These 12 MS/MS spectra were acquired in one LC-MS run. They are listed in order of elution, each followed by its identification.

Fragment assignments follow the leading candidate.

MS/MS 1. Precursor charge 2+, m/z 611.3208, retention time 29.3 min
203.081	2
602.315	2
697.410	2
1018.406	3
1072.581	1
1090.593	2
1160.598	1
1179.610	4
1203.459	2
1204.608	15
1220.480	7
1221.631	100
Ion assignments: y8 (1090.593); b5 (697.410); b8 +EFV (1072.581); prec-18^2 (602.315); prec (1221.631)
Peptide call: MPRRREFVM, probability 90%
Matched intensity: 76% | Precursor neutral mass: 1220.627 Da | Residues whose order the peaks leave open: P2-R5, E6-V8

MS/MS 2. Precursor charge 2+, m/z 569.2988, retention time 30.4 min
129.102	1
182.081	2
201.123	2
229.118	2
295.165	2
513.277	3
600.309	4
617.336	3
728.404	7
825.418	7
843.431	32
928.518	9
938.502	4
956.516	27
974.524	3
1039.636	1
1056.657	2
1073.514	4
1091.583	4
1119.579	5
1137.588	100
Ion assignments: y1 +Y (182.081); y2 +L (295.165); b4 (513.277); b5 +S (600.309); b6 +K (728.404); b7 +D (843.431); b8 +L (956.516); b7-18 (825.418); b8-18 (938.502); a8 (928.518); prec (1137.588)
Peptide call: RENLSKDLY, probability 99%
Matched intensity: 88% | Precursor neutral mass: 1136.583 Da | Residues whose order the peaks leave open: R1-L4

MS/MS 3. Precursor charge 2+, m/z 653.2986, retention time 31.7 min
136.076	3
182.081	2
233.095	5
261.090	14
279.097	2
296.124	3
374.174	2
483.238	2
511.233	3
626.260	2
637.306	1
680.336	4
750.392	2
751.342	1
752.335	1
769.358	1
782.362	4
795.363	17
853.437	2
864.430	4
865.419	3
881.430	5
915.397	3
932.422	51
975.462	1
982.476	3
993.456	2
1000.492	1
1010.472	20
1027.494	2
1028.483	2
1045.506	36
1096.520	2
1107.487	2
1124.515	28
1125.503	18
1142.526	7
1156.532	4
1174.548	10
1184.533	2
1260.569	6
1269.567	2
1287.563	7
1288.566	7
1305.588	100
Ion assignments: y1 +Y (182.081); y2 +N (296.124); y5 +RVE (680.336); y6 +D (795.363); y7 +H (932.422); y8 +I (1045.506); y9 +E (1174.548); b2 +ME (261.090); b3 +I (374.174); b4 +H (511.233); b5 +D (626.260); b6 +R (782.362); b7 +V (881.430); b8 +E (1010.472); b9 +N (1124.515); y2-17 (279.097); y7-17 (915.397); y8-18 (1027.494); y8-17 (1028.483); y9-18 (1156.532); b9-17 (1107.487); a2 (233.095); a4 (483.238); a7 (853.437); a8 (982.476); a9 (1096.520); prec (1305.588); immonium Y (136.076)
Peptide call: MEIHDRVENY, probability 99%
Matched intensity: 83% | Precursor neutral mass: 1304.583 Da | Residues whose order the peaks leave open: none

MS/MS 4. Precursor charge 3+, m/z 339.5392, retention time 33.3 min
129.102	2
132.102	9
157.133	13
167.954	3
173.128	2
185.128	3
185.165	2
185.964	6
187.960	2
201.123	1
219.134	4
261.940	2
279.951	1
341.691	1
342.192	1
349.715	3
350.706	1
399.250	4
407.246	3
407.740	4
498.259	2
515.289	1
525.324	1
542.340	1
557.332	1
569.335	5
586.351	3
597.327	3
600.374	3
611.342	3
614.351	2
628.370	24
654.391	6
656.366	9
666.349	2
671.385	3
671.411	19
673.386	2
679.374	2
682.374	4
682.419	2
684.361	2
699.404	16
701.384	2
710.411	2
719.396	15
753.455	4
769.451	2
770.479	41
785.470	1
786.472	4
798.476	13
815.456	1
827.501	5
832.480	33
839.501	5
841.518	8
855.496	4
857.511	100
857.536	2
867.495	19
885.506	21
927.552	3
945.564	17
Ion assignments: y1 +L (132.102); y2 +S (219.134); y7 (832.480); y8 +L (945.564); b2 +AL (185.128); b5 +MRR (628.370); b6 +A (699.404); b7 +V (798.476); b8 +S (885.506); y2-18 (201.123); y7-17 (815.456); y7-18^2 (407.740); y8-18 (927.552); b5-17 (611.342); b6-17 (682.374); b6-17^2 (341.691); b8-18 (867.495); a2 (157.133); a5 (600.374); a6 (671.411); a7 (770.479); a8 (857.511); internal MRRA (515.289); internal LMRR (557.332)
Peptide call: ALMRRAVSL, probability 99%
Matched intensity: 73% | Precursor neutral mass: 1015.596 Da | Residues whose order the peaks leave open: M3-R5

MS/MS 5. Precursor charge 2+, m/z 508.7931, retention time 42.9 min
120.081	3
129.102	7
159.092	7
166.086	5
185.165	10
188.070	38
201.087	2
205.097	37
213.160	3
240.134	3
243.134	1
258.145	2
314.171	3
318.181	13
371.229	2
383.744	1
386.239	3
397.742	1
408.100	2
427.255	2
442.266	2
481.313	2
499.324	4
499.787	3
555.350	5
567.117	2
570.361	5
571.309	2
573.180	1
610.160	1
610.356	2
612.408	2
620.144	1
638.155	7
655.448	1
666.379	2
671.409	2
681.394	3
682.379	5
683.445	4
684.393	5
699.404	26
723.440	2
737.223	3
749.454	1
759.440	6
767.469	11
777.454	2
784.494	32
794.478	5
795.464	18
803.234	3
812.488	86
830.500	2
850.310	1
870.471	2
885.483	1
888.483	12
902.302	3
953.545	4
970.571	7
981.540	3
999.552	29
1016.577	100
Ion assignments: y1 +W (205.097); y2 +L (318.181); y6 (759.440); y7 +E (888.483); b2 +KE (258.145); b3 +K (386.239); b4 +L (499.324); b5 +A (570.361); b6 +E (699.404); b7 +L (812.488); y7-18 (870.471); b2-18 (240.134); b4-18 (481.313); b6-18 (681.394); b6-17 (682.379); b7-18 (794.478); b7-17 (795.464); b7-18^2 (397.742); a6 (671.409); a7 (784.494); prec-18^2 (499.787); prec (1016.577); internal AE (201.087); internal EL (243.134); internal LAE (314.171); internal EKL (371.229); internal LAEL (427.255); internal EKLA (442.266); immonium W (159.092)
Peptide call: KEKLAELW, probability 99%
Matched intensity: 69% | Precursor neutral mass: 1015.572 Da | Residues whose order the peaks leave open: none

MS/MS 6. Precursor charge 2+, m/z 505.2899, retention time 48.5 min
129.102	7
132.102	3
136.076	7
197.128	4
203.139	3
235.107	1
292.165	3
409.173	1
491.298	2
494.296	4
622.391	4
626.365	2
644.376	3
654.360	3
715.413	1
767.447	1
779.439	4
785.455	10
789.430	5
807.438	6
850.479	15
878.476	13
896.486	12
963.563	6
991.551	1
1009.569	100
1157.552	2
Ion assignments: y1 +L (132.102); y2 +A (203.139); y4 +KY (494.296); y5 +K (622.391); y6 +Y (785.455); b5 (644.376); b6 +Y (807.438); b7 +A (878.476); b5-18 (626.365); b6-18 (789.430); a2 (197.128); a6 (779.439); a7 (850.479); prec (1009.569); internal KKYA (491.298); immonium Y (136.076)
Peptide call: (-17.03)-QIYKKYAL, probability 99%
Matched intensity: 83% | Precursor neutral mass: 1008.565 Da | Residues whose order the peaks leave open: Q1-I2

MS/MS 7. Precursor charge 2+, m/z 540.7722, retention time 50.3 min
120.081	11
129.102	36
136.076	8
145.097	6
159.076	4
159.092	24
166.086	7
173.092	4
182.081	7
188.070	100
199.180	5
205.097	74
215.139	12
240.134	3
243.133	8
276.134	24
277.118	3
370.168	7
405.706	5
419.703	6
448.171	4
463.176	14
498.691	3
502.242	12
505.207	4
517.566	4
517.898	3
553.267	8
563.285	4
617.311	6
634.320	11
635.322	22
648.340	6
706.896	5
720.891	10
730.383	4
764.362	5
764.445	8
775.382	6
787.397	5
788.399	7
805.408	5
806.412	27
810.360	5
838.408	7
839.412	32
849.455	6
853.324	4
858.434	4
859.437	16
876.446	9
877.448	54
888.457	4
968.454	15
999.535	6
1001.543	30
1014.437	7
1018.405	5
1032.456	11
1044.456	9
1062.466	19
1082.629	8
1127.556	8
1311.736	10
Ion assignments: y1 +W (205.097); y2 +A (276.134); y7 (838.408); b2 +LE (243.133); b7 (805.408); b8 +A (876.446); b7-18 (787.397); b8-18 (858.434); a2 (215.139); immonium F (120.081); immonium W (159.092)
Peptide call: LEKEFSAAW, probability 90%
Matched intensity: 23% | Precursor neutral mass: 1079.530 Da | Residues whose order the peaks leave open: L1-E2, K3-A7

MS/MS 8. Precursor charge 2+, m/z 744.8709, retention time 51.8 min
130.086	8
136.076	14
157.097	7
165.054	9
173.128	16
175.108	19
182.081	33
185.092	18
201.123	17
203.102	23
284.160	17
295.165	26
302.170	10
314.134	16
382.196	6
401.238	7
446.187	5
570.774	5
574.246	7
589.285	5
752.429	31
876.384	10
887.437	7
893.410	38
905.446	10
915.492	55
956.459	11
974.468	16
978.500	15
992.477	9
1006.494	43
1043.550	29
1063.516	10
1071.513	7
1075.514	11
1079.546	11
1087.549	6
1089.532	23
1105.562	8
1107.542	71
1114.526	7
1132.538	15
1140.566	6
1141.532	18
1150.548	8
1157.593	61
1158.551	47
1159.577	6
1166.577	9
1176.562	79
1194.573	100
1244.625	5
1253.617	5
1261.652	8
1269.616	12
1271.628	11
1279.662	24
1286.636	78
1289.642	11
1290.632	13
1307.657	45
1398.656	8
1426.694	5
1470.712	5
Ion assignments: y1 +Y (182.081); y2 +L (295.165); y3 +S (382.196); y6 +RLT (752.429); y7 +Y (915.492); y8 +Q (1043.550); y9 +N (1157.593); y10 +E (1286.636); b2 +TT (203.102); b4 +EN (446.187); b5 +Q (574.246); b7 +YR (893.410); b8 +L (1006.494); b9 +T (1107.542); b10 +S (1194.573); b11 +L (1307.657); y9-17 (1140.566); y10-17 (1269.616); b2-18 (185.092); b3-18 (314.134); b7-17 (876.384); b9-18 (1089.532); b10-18 (1176.562); b11-18 (1289.642); b11-17 (1290.632); a2 (175.108); a8 (978.500); a9 (1079.546); a10 (1166.577); a11 (1279.662); internal SL-28 (173.128); internal SL (201.123); internal LTS-18 (284.160); internal LTS (302.170); immonium Y (136.076)
Peptide call: TTENQYRLTSLY, probability 99%
Matched intensity: 78% | Precursor neutral mass: 1487.727 Da | Residues whose order the peaks leave open: none

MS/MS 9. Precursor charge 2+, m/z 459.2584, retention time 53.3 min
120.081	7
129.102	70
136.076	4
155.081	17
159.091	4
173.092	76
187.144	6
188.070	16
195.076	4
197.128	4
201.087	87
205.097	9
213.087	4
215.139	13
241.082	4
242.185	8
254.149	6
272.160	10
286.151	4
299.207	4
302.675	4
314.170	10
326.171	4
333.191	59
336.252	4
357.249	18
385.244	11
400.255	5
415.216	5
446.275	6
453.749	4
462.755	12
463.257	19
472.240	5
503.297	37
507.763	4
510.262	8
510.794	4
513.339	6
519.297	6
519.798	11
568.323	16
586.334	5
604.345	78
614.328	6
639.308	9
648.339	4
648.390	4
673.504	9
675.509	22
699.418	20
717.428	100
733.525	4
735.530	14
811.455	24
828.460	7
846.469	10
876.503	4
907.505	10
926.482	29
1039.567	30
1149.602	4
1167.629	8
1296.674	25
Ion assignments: y1 +W (205.097); y2 +K (333.191); y3 +I (446.275); y4 +G (503.297); y5 +T (604.345); y5^2 (302.675); y6 +L (717.428); y7 +E (846.469); b2 +AE (201.087); b3 +L (314.170); b4 +T (415.216); b5 +G (472.240); y5-18 (586.334); y6-18 (699.418); y7-18 (828.460); a2 (173.092); internal LT-28 (187.144); internal LT-18 (197.128); internal LT (215.139); internal IK (242.185); internal LTG-18 (254.149); internal LTG (272.160); internal GIK (299.207); internal LTGI (385.244); internal TGIK (400.255); immonium W (159.091)
Peptide call: AELTGIKW, probability 99%
Matched intensity: 57% | Precursor neutral mass: 916.502 Da | Residues whose order the peaks leave open: none

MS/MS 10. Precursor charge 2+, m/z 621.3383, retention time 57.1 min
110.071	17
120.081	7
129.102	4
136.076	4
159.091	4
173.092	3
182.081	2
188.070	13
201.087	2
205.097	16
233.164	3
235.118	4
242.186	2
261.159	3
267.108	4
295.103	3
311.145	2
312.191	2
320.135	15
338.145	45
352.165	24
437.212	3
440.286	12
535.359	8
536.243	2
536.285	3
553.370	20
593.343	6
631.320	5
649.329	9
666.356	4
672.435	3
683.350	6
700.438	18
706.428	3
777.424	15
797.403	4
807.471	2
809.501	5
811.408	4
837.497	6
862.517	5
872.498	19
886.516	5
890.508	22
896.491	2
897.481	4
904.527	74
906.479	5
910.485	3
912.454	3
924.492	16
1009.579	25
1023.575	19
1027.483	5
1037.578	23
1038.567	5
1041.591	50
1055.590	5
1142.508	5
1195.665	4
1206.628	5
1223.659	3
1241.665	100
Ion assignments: y1 +W (205.097); y2 +F (352.165); y4 +KI (593.343); y5 +I (706.428); y6 +T (807.471); y7 +P (904.527); y8 +H (1041.591); b2 +AE (201.087); b3 +H (338.145); b5 +PT (536.243); b6 +I (649.329); b7 +K (777.424); b8 +I (890.508); b9 +F (1037.578); y7-18 (886.516); y8-18 (1023.575); b3-18 (320.135); b6-18 (631.320); b8-18 (872.498); a2 (173.092); a8 (862.517); a9 (1009.579); prec (1241.665); internal IF-28 (233.164); internal HP (235.118); internal IK (242.186); internal IF (261.159); internal EH (267.108); internal PTI (312.191); internal PTIK (440.286); internal PTIKI (553.370); internal PTIKIF (700.438); immonium H (110.071); immonium F (120.081); immonium W (159.091)
Peptide call: AEHPTIKIFW, probability 99%
Matched intensity: 80% | Precursor neutral mass: 1240.662 Da | Residues whose order the peaks leave open: A1-E2
Probably co-isolated: VDDTQFVRFD (2+), giving y3 (437.212); y4 (536.285); y5 (683.350); y6 (811.408); y7 (912.454); y8 (1027.483); y9 (1142.508)

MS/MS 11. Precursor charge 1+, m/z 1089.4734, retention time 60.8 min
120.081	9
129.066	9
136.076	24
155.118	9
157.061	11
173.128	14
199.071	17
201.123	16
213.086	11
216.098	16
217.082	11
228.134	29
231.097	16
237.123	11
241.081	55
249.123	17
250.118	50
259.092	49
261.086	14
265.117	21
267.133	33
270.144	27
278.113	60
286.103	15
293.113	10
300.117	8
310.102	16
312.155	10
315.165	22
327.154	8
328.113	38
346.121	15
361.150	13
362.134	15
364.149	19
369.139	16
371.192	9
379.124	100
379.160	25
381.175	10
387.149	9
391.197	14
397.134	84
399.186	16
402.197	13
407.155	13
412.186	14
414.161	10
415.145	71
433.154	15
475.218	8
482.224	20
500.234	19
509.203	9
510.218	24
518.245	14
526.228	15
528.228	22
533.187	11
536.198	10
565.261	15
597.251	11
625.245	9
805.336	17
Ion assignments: y2 +TF (267.133); b2 +EE (259.092); b3 +S (346.121); b4 +S (433.154); y2-18 (249.123); y3-18 (412.186); y4-18 (526.228); b4-18 (415.145); b5-18 (528.228); b7-18 (805.336); a2 (231.097); internal SIN (315.165); internal NYT-18 (361.150); internal NYT (379.160); internal INY (391.197); internal SSIN (402.197); immonium F (120.081); immonium Y (136.076)
Peptide call: EESSINYTF, probability 99%
Matched intensity: 30% | Precursor neutral mass: 1088.466 Da | Residues whose order the peaks leave open: I5-Y7, T8-F9

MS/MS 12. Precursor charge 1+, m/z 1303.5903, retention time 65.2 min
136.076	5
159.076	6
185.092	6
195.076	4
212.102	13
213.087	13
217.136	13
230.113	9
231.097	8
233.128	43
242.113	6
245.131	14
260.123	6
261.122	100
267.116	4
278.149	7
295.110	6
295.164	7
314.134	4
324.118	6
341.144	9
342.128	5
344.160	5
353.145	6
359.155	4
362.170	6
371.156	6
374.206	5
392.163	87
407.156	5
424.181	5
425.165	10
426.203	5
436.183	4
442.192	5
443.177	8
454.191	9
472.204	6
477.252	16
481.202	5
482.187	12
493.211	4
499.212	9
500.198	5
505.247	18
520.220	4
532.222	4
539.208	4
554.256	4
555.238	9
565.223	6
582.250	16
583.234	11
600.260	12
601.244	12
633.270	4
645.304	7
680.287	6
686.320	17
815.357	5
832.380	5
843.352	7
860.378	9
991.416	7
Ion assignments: y2 +LY (295.164); y3 +M (426.203); y5 +PY (686.320); b2 +QT (230.113); b3 +E (359.155); b5-18 (499.212); b5-17 (500.198); b6-18 (600.260); b6-17 (601.244); b8-18 (860.378); b9-18 (991.416); immonium Y (136.076)
Peptide call: QTETGTPYMLY, probability 90%
Matched intensity: 15% | Precursor neutral mass: 1302.583 Da | Residues whose order the peaks leave open: Q1-T2, T4-T6, P7-Y8, L10-Y11

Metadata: Sample species: Homo sapiens. Cells lysed, HLA-I complexes immunoprecipitated with W6/32, peptides acid-eluted, RP-HPLC fractionated (odd/even pools without beta2-microglobulin), label-free LC-MS/MS on Orbitrap Fusion Lumos with de novo sequencing. Recorded for this sample: strain: C8166; material: T cell line cells; treatment: uninfected; extract: HLA class I-bound peptides (W6/32 immunoprecipitation). The samples were not digested with a protease. Data acquired on Orbitrap Fusion Lumos.